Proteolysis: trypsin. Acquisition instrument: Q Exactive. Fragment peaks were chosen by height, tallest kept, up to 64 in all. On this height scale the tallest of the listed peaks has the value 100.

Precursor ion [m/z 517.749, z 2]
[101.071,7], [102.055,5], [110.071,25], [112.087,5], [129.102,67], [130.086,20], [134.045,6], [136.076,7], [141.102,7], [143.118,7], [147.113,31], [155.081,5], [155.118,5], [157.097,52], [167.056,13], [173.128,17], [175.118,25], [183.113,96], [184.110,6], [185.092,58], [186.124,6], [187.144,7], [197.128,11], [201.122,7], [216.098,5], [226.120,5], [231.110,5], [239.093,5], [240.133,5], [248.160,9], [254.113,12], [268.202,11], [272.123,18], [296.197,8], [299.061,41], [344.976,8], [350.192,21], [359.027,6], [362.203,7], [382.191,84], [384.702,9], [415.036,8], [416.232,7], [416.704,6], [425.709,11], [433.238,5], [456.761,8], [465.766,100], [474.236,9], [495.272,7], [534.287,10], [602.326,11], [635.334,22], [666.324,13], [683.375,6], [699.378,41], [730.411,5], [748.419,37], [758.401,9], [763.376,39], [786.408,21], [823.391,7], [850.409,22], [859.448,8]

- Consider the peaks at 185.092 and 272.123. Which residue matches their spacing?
  The gap is 87.031, which matches serine (S), residue mass 87.032.

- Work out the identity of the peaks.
  175.12: y1 +R
666.32: y6
763.38: y7 +P
382.19: y7^2
850.41: y8 +S
425.71: y8^2
474.24: y9^2 +P
185.09: b2 +SP
272.12: b3 +S
602.33: y6-64
699.38: y7-64
350.19: y7-64^2
786.41: y8-64
416.70: y8-18^2
254.11: b3-18
157.10: a2
112.09: immonium R-17

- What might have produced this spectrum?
  SPSPM[+15.9949]GTSVR
Probability correct: 0.99
Could also be: none in contention

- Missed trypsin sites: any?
  Zero.

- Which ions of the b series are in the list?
  b2 and b3.